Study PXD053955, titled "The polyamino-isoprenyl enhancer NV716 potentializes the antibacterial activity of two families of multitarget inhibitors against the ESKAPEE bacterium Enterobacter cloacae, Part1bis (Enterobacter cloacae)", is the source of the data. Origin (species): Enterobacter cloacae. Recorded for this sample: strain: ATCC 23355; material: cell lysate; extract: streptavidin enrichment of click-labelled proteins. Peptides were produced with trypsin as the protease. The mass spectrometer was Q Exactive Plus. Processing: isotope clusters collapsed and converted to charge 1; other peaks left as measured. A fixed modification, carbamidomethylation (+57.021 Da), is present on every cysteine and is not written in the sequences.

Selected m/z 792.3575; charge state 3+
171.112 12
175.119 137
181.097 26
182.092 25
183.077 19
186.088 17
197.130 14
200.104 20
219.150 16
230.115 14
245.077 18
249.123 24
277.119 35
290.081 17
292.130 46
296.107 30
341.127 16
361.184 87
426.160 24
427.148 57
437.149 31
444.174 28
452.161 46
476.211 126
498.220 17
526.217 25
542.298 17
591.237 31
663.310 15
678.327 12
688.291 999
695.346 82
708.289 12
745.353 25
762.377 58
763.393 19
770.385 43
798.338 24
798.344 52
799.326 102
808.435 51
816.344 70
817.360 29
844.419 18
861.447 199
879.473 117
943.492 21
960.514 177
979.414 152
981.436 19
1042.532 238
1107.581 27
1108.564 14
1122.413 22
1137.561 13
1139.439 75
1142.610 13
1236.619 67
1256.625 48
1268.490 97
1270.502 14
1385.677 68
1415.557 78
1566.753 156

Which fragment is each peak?
175.119: y1, 181.097: y3++, 186.088: NA internal, 249.123: FE-CO internal, 277.119: FE internal, 290.081: EC internal, 292.130: YQ internal, 361.184: y3, 437.149: FEC internal, 452.161: CYQ internal, 476.211: y4, 542.298: b5, 591.237: y5, 688.291: y6, 708.289: y11++, 745.353: b7-NH3, 762.377: b7, 798.338: y7-H2O, 798.344: y13-H2O++, 799.326: y7-NH3, 816.344: y7, 844.419: b8-NH3, 861.447: b8, 943.492: b9-NH3, 960.514: b9, 979.414: y8, 1107.581: b10, 1122.413: y9-NH3, 1139.439: y9, 1236.619: b11, 1268.490: y10, 1415.557: y11

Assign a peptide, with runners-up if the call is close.
VKENAGYVVFECYQPDDADR
Confidence in the match: 99%
Could also be: none found

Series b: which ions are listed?
b5, b7, b8, b9, b10 and b11.